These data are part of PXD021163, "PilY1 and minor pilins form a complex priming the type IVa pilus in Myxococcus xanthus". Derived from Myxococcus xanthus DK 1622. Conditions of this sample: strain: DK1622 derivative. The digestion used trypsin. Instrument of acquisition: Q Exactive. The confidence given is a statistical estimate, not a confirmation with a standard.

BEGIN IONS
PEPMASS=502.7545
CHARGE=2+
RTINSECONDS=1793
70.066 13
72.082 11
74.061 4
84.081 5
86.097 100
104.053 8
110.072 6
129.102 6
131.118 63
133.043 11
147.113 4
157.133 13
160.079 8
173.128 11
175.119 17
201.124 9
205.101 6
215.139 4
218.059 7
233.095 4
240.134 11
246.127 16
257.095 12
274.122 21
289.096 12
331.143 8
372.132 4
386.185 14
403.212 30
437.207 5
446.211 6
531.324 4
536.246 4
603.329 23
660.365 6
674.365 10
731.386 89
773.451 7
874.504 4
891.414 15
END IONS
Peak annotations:
y1	175.119
y3	403.212
y5	603.329
y6	674.365
y7	731.386
y8	891.414
y8^2+	446.211
b2	274.122
b3	331.143
y3-NH3	386.185
y8-H2O^2+	437.207
a2	246.127
int. TV-CO	173.128
int. TV	201.124
int. C[+57.0215]G	218.059
int. C[+57.0215]GA	289.096
P immonium	70.066
V immonium	72.082
T immonium	74.061
L/I immonium	86.097
M immonium	104.053
C(cam) immonium	133.043
Possible sequences:
#1 LC[+57.0215]GATVPMR (prob. 0.99)
Theoretical neutral mass: 1003.4943 Da
Precursor mass error: +0.1 ppm
Share of listed intensity explained: 72%
Bond coverage: 6 of 8
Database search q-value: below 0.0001
From protein: Methylenetetrahydrofolate reductase (metF, Q1D7X5)
Protein positions: 222-230
Taxon: Myxococcus xanthus
Observed mass: 1003.494 Da
Residues the ladder does not order: T5-V6, P7-M8